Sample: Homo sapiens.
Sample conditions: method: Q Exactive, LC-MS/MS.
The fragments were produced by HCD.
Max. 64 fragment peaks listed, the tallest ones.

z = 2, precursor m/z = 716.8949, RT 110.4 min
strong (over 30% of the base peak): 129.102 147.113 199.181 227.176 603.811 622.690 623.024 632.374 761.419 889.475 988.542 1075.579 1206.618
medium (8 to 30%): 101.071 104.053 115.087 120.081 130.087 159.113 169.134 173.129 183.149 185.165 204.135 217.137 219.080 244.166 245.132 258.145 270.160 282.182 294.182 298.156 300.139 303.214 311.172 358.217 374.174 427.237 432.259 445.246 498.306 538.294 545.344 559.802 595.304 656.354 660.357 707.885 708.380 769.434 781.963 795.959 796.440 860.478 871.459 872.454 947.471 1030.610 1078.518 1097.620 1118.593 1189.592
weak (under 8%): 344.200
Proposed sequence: LLMSVQESLERK [99%]
Formula: C61H109N17O20S
Monoisotopic mass: 1431.7755 Da
Precursor error: -0.2 ppm
Intensity explained: 65%
Cleavages seen: 11 of 11
Source protein: Glutamate dehydrogenase 1, mitochondrial (GLUD1, P00367)
Protein positions: 466-477
Residues whose order the peaks leave open: none
Fragment matches: y1 147.113; y2 303.214; y3 432.259; y4 545.344; y5 632.374; y6 761.419; y7 889.475; y8 988.542; y9 1075.579; y9²⁺ 538.294; y10 1206.618; y10²⁺ 603.811; y11²⁺ 660.357; b2 227.176; b3 358.217; b4 445.246; y1-H2O 129.102; y1-NH3 130.087; y7-H2O 871.459; y7-NH3 872.454; y10-NH3 1189.592; y10-NH3²⁺ 595.304; b4-H2O 427.237; a2 199.181; parent-H2O²⁺ 707.885; parent-NH3²⁺ 708.380; internal LM-CO 217.137; internal MS 219.080; internal LM 245.132; Q immonium 101.071; M immonium 104.053